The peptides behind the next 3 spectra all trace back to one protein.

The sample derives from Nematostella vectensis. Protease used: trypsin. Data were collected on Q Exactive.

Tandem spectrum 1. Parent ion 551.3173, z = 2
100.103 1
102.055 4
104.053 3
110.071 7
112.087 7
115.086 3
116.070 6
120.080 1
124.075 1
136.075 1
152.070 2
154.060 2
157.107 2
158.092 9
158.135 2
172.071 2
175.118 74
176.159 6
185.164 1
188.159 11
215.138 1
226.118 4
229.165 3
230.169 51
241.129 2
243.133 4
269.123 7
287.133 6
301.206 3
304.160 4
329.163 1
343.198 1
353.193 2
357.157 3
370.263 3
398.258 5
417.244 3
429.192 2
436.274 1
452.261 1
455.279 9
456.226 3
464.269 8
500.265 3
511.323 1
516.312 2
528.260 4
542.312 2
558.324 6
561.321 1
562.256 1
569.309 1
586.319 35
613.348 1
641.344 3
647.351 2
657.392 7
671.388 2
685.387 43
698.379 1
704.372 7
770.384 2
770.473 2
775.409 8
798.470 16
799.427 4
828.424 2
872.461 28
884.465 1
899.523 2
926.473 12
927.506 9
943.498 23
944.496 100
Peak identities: 175.118 y1, 230.169 whole tag, 685.387 b5, 586.319 b4, 798.470 b6, 158.092 y1-NH3, 927.506 b7, 455.279 b3, 775.409 y7, 657.392 a5, 704.372 y6, 112.087 imm(R-NH3), 287.133 y2-NH3, 558.324 a4, 398.258 b2, 102.055 imm(E), 304.160 y2, 370.263 a2, 104.053 imm(M), 417.244 y3, 770.473 a6, 899.523 a7, 516.312 y4, 542.312 precursor-H2O++, 157.107 y1-H2O, 647.351 y5
Candidate: (tmt)-PAGMVIER - very strong

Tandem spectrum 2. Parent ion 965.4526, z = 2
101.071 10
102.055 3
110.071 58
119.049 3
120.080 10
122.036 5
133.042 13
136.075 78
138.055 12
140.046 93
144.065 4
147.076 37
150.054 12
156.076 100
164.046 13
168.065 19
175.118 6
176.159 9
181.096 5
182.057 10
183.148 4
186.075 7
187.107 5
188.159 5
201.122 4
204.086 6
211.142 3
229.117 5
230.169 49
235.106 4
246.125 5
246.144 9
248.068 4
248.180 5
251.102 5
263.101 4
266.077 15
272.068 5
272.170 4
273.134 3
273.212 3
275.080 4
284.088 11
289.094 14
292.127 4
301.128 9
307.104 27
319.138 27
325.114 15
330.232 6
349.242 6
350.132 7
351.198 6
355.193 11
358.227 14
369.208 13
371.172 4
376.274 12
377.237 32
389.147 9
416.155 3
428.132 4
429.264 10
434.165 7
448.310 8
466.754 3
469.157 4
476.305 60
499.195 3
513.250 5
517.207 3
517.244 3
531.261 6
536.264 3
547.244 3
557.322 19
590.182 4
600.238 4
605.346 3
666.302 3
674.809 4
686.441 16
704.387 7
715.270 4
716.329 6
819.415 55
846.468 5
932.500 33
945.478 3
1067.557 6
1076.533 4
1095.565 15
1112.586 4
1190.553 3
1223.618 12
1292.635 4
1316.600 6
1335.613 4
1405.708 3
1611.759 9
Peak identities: 156.076 y1, 136.075 imm(Y), 110.071 imm(H), 819.415 b5, 230.169 whole tag, 932.500 b6, 319.138 y2, 557.322 b3, 1095.565 b7, 358.227 b1, 133.042 imm(C(cam)), 1223.618 b8, 429.264 b2, 101.071 imm(Q), 120.080 imm(F), 1611.759 b11, 301.128 y2-H2O, 389.147 internal C(cam)LD, 704.387 b4, 434.165 y3, 330.232 a1, 517.207 internal QC(cam)LD, 416.155 y3-H2O, 547.244 y4
Candidate: (tmt)-QAQFDLYQC(cam)LDYH - very strong

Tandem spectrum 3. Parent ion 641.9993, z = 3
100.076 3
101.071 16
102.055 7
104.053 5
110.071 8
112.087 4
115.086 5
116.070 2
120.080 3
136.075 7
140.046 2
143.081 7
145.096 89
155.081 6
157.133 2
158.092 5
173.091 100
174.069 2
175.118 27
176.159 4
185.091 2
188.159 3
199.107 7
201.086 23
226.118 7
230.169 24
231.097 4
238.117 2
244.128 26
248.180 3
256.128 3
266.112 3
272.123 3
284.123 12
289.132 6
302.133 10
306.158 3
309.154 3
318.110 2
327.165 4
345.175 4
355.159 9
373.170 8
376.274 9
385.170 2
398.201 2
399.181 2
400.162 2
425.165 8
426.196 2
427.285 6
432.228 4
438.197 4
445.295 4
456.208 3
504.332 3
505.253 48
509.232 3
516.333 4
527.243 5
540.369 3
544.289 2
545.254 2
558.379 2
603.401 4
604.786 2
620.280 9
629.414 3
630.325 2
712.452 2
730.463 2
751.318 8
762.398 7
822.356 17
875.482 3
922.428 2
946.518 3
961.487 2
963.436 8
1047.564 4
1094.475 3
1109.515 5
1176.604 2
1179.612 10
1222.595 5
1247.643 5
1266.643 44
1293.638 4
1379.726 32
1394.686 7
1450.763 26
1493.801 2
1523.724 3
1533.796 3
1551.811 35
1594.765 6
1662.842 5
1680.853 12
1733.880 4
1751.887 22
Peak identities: 173.091 b2, 145.096 a2, 505.253 y4, 1266.643 y9, 1551.811 y12, 1379.726 y10, 175.118 y1, 1450.763 y11, 244.128 b3, 230.169 whole tag, 201.086 internal AE, 1751.887 y14, 822.356 y7, 101.071 imm(Q), 1680.853 y13, 302.133 y5-NH3++, 1179.612 y8, 355.159 b4-H2O, 620.280 y5, 373.170 b4, 751.318 y6, 143.081 internal AA, 226.118 b3-H2O, 102.055 imm(E), 427.285 internal SK(tmt)-H2O, 155.081 b2-H2O, 289.132 y2-NH3, 527.243 b6-H2O, 1662.842 y13-H2O, 115.086 internal AA-CO, 158.092 y1-NH3, 104.053 imm(M), 445.295 internal SK(tmt), 112.087 imm(R-NH3), 516.333 internal SK(tmt)A, 1733.880 y14-H2O, 345.175 a4, 231.097 internal ET, 272.123 internal AAE, 540.369 internal ISK(tmt)-H2O, 629.414 internal AISK(tmt), 306.158 y2, 456.208 b5-H2O, 1533.796 y12-H2O, 558.379 internal ISK(tmt), 318.110 internal AMD, 545.254 b6
Candidate: TAAETAISK(tmt)AMDAQMR - very strong

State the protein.
Laminin subunit beta-1 (NEMVEDRAFT_v1g187372, A7S9X8).